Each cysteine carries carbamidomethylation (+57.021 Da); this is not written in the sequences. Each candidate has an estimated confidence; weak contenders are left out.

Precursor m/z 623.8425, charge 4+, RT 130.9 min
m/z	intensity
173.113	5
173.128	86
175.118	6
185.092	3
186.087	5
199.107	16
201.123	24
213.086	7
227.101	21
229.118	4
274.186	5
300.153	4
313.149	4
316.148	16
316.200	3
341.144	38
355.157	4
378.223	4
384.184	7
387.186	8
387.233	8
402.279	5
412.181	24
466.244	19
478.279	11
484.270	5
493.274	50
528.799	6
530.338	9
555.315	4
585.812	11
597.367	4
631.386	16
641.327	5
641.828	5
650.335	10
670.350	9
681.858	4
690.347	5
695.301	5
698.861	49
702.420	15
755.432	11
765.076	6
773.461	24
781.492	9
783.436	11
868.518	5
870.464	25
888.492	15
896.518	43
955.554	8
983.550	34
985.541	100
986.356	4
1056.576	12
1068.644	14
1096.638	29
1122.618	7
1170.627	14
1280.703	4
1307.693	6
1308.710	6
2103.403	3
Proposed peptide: SLDAIVRDLLPENAPDAATQKVR [secure, 99%]
PTMs: none | Error: +0.6 ppm | Share of listed intensity explained: 83% | Backbone bonds with an ion: 19 of 22 | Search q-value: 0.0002 | Precursor neutral mass: 2491.341 Da | Stretches of unproven order: S1-L2, I5-R7
Peaks accounted for: y9 (985.541) | a2 (173.128) | y9^2+ (493.274) | y13^2+ (698.861) | PEN internal (341.144) | b9 (983.550) | b10 (1096.638) | b8 (870.464) | y7 (773.461) | PENA internal (412.181) | b2 (201.123) | PE internal (227.101) | y13^3+ (466.244) | b3 (316.148) | PE-CO internal (199.107) | y5 (631.386) | y6 (702.420) | y8 (888.492) | a10 (1068.644) | y11 (1170.627) | y10 (1056.576) | b7 (755.432) | y11^2+ (585.812) | y12^2+ (650.335) | y4 (530.338) | y7^2+ (387.233) | b4 (387.186) | a9 (955.554) | PD internal (213.086) | y1 (175.118) | y10^2+ (528.799) | y3 (402.279) | y13-NH3^2+ (690.347) | y12-NH3^2+ (641.828) | y2 (274.186) | y12-H2O^2+ (641.327) | NA internal (186.087) | y9-H2O^2+ (484.270) | b7^2+ (378.223) | LD internal (229.118) | LDA internal (300.153) | PD-CO internal (185.092) | y5^2+ (316.200)

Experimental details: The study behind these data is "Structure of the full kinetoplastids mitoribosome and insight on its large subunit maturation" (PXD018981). Species listed for the study: Leishmania tarentolae and Trypanosoma cruzi cruzi. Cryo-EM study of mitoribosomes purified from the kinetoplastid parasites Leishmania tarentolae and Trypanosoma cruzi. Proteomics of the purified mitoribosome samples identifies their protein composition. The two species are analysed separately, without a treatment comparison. The peptides result from digestion with trypsin. What were the spectra measured on? Q Exactive.